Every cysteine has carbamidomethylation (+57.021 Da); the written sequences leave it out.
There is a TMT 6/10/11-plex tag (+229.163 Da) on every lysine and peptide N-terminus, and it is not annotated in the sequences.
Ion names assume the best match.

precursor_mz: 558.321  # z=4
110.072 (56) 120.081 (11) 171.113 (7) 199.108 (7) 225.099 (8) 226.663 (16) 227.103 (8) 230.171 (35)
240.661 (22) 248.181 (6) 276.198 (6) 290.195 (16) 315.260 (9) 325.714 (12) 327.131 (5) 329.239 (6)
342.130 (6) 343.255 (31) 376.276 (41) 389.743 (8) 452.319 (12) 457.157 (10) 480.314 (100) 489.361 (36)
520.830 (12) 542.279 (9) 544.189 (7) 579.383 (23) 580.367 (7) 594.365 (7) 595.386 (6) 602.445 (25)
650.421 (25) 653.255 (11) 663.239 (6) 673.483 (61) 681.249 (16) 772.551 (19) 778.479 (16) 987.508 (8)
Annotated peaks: y1 +K at 376.276, y2 +L at 489.361, y3 +L at 602.445, y4 +A at 673.483, y5 +V at 772.551, b1 +L at 343.255, b2 +H at 480.314, b2^2+ at 240.661, b3 +V at 579.383, b3^2+ at 290.195, b4 +A at 650.421, b4^2+ at 325.714, b5 +Q at 778.479, b5^2+ at 389.743, a1 at 315.260, a2 at 452.319, int(VA) at 171.113, int(PE-CO) at 199.108, int(SH) at 225.099, int(PE) at 227.103, int(PEN(+0.98)) at 342.130, int(PEN(+0.98)D) at 457.157, int(PEN(+0.98)DS) at 544.189, int(PEN(+0.98)DSH) at 681.249, immonium H at 110.072, whole tag at 230.171
Call: LHVAQPEN(+0.98)DSHVALLK
Match probability: 98%
Chemical formula: C94[13C]8H166N24[15N]2O29 | Calculated mass: 2229.2523 Da | Bond coverage: 10 of 15 | Species: Mus musculus | Stretches of unproven order: P6-H11

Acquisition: Derived from Mus musculus. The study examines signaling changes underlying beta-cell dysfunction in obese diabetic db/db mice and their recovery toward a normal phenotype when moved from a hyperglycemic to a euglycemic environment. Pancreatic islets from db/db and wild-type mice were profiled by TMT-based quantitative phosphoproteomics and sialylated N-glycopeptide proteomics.